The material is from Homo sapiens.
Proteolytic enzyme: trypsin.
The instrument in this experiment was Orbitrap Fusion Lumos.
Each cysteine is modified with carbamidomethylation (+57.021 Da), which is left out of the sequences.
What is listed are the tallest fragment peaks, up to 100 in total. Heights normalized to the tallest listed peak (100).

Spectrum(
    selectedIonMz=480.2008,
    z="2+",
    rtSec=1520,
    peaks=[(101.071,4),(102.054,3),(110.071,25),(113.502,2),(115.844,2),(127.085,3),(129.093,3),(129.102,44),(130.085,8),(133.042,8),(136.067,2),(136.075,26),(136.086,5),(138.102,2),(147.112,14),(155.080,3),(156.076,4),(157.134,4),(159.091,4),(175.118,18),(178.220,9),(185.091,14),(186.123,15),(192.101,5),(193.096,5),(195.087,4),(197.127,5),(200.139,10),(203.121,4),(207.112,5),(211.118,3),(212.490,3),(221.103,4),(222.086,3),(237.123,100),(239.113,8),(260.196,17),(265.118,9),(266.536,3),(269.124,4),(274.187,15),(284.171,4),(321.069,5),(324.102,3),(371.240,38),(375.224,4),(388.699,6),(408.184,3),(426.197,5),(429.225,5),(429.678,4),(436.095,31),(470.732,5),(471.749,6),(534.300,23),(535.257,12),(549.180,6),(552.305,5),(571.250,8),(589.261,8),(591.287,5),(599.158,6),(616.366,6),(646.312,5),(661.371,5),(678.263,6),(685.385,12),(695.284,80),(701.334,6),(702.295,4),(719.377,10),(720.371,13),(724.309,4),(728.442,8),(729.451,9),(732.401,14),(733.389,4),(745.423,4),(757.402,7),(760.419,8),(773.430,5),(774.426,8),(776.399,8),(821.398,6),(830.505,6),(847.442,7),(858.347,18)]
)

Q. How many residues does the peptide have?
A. Its length is 7 residues.

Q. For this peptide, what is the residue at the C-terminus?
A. Lysine, written K.

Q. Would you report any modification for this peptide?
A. No.

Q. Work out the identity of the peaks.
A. 147.112 = y1 +K, 260.196 = y2 +L, 375.224 = y3 +D, 535.257 = y4 +C, 695.284 = y5 +C, 858.347 = y6 +Y, 429.678 = y6++, 265.118 = b2 +TY, 129.102 = y1-H2O, 130.085 = y1-NH3, 678.263 = y5-NH3, 237.123 = a2, 436.095 = CCD internal, 549.180 = CCDL internal, 599.158 = YCCD internal, 133.042 = imm C(cam), 136.075 = imm Y

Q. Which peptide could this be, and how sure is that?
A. TYCCDLK
Estimated probability: 99%
Could also be: -